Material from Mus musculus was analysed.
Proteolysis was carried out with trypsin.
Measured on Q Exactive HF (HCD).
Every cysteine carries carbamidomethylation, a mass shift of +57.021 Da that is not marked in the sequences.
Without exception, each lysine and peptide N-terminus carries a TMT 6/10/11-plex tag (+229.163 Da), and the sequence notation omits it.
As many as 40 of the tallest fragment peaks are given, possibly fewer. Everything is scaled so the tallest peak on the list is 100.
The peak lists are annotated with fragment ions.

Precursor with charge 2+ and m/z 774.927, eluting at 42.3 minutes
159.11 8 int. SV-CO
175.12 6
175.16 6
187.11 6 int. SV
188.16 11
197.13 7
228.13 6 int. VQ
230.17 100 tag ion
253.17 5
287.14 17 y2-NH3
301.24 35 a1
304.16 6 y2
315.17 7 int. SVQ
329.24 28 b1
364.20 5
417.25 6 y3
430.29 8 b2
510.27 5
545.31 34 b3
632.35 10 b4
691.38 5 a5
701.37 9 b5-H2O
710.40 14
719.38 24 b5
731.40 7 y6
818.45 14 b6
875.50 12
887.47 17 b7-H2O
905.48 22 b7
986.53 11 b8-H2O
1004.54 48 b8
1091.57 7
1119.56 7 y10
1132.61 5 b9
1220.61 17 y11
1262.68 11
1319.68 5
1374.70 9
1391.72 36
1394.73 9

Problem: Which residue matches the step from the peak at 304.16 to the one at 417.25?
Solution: The gap equals 113.09 and corresponds to leucine or isoleucine (L/I), which has a residue mass of 113.08.

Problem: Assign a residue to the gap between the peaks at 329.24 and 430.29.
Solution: Spacing 101.05 -> threonine (T), residue mass 101.05.

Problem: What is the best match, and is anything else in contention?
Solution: VTDSSVSVQLRE, 99%

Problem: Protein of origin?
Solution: F-box only protein 50 (Nccrp1, G3X9C2), residues 255 to 266.